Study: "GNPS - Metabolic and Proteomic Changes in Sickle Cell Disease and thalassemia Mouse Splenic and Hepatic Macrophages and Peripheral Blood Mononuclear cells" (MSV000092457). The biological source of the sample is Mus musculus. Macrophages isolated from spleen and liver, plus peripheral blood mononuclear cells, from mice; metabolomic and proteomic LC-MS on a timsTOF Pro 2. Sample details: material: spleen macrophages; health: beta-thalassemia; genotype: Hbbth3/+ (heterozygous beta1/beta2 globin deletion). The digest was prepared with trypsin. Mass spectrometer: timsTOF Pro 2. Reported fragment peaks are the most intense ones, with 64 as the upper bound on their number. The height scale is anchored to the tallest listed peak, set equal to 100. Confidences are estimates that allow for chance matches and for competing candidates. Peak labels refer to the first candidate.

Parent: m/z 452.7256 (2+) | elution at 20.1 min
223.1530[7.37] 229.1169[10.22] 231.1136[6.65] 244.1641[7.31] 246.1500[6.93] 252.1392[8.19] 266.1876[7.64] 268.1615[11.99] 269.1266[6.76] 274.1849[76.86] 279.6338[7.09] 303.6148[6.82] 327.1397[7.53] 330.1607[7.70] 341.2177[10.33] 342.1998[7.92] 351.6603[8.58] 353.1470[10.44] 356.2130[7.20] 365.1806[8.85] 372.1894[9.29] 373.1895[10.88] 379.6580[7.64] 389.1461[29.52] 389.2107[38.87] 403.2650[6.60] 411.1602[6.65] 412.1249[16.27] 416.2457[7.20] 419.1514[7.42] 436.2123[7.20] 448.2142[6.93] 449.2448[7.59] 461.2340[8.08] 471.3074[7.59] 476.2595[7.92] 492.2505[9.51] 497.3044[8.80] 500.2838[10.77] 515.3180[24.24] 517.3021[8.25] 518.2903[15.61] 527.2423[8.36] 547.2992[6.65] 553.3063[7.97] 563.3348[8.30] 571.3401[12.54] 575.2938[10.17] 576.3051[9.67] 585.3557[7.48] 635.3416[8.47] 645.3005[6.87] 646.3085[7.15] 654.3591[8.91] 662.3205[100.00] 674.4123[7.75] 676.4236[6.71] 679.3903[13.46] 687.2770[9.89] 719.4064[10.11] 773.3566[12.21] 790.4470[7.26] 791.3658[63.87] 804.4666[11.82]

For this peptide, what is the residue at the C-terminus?
Arginine, R.

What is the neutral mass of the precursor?
Evaluating 2 × (m/z − 1.00728) gives 903.437 Da.

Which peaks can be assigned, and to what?
m/z 274.1849: y2+
m/z 389.2107: y3+
m/z 575.2938: y4+
m/z 662.3205: y5+
m/z 791.3658: y6+
m/z 330.1607: b3+
m/z 372.1894: y3-NH3+
m/z 279.6338: y4-NH3++
m/z 645.3005: y5-NH3+
m/z 773.3566: y6-H2O+

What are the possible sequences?
1) LESWDVR	0.99

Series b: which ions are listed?
b3.

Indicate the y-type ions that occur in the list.
y2, y3, y4, y5 and y6.